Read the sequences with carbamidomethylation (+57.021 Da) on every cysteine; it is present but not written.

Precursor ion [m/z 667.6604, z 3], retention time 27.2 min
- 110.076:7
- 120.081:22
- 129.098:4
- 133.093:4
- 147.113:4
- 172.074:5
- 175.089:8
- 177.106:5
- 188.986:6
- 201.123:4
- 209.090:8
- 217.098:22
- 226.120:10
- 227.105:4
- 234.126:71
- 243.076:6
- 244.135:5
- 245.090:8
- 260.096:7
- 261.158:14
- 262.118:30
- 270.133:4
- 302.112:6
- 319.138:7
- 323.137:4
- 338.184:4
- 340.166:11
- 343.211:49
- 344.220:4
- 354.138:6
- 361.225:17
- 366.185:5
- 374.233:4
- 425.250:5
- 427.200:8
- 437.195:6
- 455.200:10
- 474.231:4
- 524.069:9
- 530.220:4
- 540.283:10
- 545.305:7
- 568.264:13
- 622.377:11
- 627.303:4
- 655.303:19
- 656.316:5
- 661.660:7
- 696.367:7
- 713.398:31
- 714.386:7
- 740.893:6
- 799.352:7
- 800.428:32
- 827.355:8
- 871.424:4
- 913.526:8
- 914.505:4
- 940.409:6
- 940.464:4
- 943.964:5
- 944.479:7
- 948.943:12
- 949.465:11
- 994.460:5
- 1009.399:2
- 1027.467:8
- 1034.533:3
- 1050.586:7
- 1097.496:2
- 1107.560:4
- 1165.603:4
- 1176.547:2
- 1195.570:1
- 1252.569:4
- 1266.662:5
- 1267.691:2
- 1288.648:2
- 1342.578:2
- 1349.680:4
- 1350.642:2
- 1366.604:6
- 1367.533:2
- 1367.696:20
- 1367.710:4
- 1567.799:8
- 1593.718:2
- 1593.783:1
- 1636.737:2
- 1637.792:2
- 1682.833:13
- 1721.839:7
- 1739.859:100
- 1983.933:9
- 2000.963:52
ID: NFGDSITTDHISPAGNINK, secure, 99%
Formula: C85H133N25O31
Theoretical neutral mass: 1999.9599 Da
Error: -0.3 ppm
Matched intensity: 54%
Bond coverage: 16 of 18
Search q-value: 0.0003
Observed mass: 1999.959 Da
Cleavage: one end was not made by the enzyme
Residues whose order the peaks leave open: P13-A14, G15-N16
Assignments:
mz,ion
120.081,imm F
147.113,y1
201.123,int(SI)
226.120,int(PAG)
234.126,a2
245.090,b2-17
261.158,y2
262.118,b2
302.112,b3-17
319.138,b3
338.184,int(HIS)
374.233,y3
545.305,y5
661.660,parent-18^3+
696.367,y7-17
713.398,y7
740.893,y14^2+
800.428,y8
913.526,y9
943.964,y18^2+
1050.586,y10
1165.603,y11
1266.662,y12
1349.680,y13-18
1350.642,y13-17
1367.696,y13
1567.799,y15
1682.833,y16
1721.839,y17-18
1739.859,y17
2000.963,parent

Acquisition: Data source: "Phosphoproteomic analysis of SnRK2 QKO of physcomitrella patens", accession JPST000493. Conditions of this sample: organism: Physcomitrella patens. Digested with trypsin. Acquisition was done on TripleTOF 5600.